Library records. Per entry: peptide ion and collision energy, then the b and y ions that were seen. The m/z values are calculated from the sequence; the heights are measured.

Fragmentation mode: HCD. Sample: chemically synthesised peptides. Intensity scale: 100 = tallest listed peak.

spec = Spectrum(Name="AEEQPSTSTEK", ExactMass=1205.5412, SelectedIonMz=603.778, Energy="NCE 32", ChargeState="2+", msms=[(147.1128,2,"y1"),(201.0870,34,"b2"),(330.1296,11,"b3"),(375.1874,14,"y7^2"),(377.2031,2,"y3"),(458.1881,4,"b4"),(464.2351,5,"y4"),(565.2828,5,"y5"),(652.3148,8,"y6"),(749.3676,100,"y7"),(877.4261,6,"y8"),(1006.4688,13,"y9")])

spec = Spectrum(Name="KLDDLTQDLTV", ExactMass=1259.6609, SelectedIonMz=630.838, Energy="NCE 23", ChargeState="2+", msms=[(118.0863,16,"y1"),(219.1339,73,"y2"),(242.1863,2,"b2"),(332.2180,2,"y3"),(357.2133,3,"b3"),(447.2449,2,"y4"),(465.2324,24,"b8^2"),(472.2402,5,"b4"),(521.7744,15,"b9^2"),(572.2982,100,"b10^2"),(575.3035,3,"y5"),(585.3243,15,"b5"),(676.3512,4,"y6"),(686.3719,10,"b6"),(814.4305,12,"b7"),(929.4575,46,"b8"),(1042.5415,88,"b9"),(1143.5892,19,"b10")])

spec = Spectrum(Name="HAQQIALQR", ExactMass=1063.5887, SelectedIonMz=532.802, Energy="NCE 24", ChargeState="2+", msms=[(175.1190,27,"y1"),(209.1033,93,"b2"),(337.1619,10,"b3"),(416.2616,9,"y3"),(464.2722,5,"y8^2"),(465.2205,8,"b4"),(487.2987,20,"y4"),(578.3045,12,"b5"),(600.3828,13,"y5"),(649.3416,7,"b6"),(728.4413,27,"y6"),(762.4257,6,"b7"),(856.4999,100,"y7"),(890.4843,7,"b8"),(927.5370,46,"y8")])

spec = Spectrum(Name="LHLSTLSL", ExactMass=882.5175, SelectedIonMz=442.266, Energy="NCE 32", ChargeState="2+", msms=[(110.0706,22,"Imm-H"),(132.1019,100,"y1"),(219.1339,89,"y2"),(251.1503,94,"b2"),(364.2343,58,"b3"),(376.7187,8,"b7^2"),(451.2664,12,"b4"),(552.3140,31,"b5"),(665.3981,17,"b6"),(752.4301,6,"b7")])

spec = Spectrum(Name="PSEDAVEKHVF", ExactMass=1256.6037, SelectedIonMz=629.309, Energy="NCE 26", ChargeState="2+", msms=[(166.0863,18,"y1"),(185.0921,8,"b2"),(265.1547,11,"y2"),(314.1347,9,"b3"),(402.2136,8,"y3"),(429.1616,16,"b4"),(497.2354,30,"b9^2"),(537.2667,12,"y9^2"),(546.7697,100,"b10^2"),(580.7828,13,"y10^2"),(659.3511,13,"y5"),(829.4567,11,"y7"),(856.4047,7,"b8"),(944.4836,8,"y8"),(1073.5262,6,"y9"),(1160.5582,12,"y10")])